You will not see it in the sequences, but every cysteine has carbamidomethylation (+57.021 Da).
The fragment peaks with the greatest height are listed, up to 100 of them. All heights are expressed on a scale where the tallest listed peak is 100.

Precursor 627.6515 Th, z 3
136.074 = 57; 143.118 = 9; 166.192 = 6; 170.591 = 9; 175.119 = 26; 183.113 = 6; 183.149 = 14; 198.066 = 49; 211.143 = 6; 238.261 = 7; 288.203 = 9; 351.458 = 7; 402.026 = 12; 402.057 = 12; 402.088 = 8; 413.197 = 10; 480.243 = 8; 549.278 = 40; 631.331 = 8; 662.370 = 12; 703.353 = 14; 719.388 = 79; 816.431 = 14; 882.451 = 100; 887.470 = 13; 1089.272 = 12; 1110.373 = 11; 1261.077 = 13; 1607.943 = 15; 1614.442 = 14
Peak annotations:
| m/z | ion |
|---|---|
| 175.119 | y1 |
| 288.203 | y2 |
| 549.278 | y4 |
| 662.370 | y5 |
| 719.388 | y6 |
| 882.451 | y7 |
| 480.243 | b5-H2O |
| 183.149 | internal-PI-CO |
| 211.143 | internal-PI |
| 136.074 | Y immonium |
Leading candidate: ESPIASVDTVYGLTCLR [fairly high]
Modified residues: only the fixed ones
Elemental formula: C81H133N21O28S
Precursor error: -1.2 ppm
Matched intensity: 58%
Order taken from the database: E1-V10, T14-C15

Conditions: This sample is of Schistosoma mansoni origin. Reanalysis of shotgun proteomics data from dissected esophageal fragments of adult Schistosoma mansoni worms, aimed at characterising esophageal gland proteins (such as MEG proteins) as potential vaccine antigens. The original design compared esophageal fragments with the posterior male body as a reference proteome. The sample: material: esophageal fragment of adult worm; time: adult, 45 days after mouse infection. For digestion, trypsin was used. For these measurements the instrument was Q Exactive HF.